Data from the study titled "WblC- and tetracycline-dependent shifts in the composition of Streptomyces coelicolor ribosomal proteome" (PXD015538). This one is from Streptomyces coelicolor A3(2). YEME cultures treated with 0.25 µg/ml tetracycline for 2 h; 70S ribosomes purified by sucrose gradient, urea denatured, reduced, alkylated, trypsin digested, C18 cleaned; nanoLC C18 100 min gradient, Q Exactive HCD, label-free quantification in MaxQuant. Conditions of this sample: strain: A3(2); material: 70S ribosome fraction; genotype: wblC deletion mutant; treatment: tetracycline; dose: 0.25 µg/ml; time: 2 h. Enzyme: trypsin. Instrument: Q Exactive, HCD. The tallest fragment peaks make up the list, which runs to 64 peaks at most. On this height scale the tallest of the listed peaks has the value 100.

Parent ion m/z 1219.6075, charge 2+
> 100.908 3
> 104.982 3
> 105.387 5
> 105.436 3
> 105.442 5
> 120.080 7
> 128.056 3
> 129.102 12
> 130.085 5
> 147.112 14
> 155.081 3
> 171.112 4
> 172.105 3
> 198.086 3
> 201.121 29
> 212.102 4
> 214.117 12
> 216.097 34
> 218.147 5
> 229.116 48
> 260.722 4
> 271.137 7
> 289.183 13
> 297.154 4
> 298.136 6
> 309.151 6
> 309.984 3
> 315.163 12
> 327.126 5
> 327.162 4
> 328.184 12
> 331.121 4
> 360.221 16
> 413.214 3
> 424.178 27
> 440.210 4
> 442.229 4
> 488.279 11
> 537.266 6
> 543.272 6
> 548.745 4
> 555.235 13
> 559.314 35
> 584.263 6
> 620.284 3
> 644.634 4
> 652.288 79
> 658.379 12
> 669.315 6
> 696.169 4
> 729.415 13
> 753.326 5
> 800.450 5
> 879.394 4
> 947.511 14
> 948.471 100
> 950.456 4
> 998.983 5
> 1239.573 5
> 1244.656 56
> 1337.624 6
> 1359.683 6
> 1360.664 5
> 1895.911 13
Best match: DLVNTPPNDLDPEAFAAVAQAAAK
Confidence: firm, 99%
Could also be: none
Modified residues: none
Precursor mass error: -4.9 ppm
Share of listed intensity explained: 86%
Bonds covered: 16 of 23
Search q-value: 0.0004
Protein match: Probable cytosol aminopeptidase (pepA, Q9S2Q7)
Protein positions: 202-225
Observed mass: 2437.200 Da
Order not fixed by the main ion series: D1-L2, P6-L10, P12-A14
Peak labels: {"147.112": "y1", "218.147": "y2", "289.183": "y3", "360.221": "y4", "488.279": "y5", "559.314": "y6", "658.379": "y7", "729.415": "y8", "800.450": "y9", "947.511": "y10", "1244.656": "y13", "1359.683": "y14", "1895.911": "y19", "948.471": "y19 2+", "998.983": "y20 2+", "229.116": "b2", "328.184": "b3", "442.229": "b4", "543.272": "b5", "129.102": "y1-H2O", "130.085": "y1-NH3", "201.121": "a2", "171.112": "int(AV)", "198.086": "int(NT-H2O)", "212.102": "int(PN)", "214.117": "int(VN)", "216.097": "int(NT)", "271.137": "int(AQA)", "297.154": "int(VNT-H2O)", "298.136": "int(PEA)", "309.151": "int(PPN)", "315.163": "int(VNT)", "327.126": "int(PND)", "424.178": "int(PPND)", "440.210": "int(PNDL)", "537.266": "int(PPNDL)", "555.235": "int(PNDLD)", "652.288": "int(PPNDLD)", "120.080": "imm(F)"}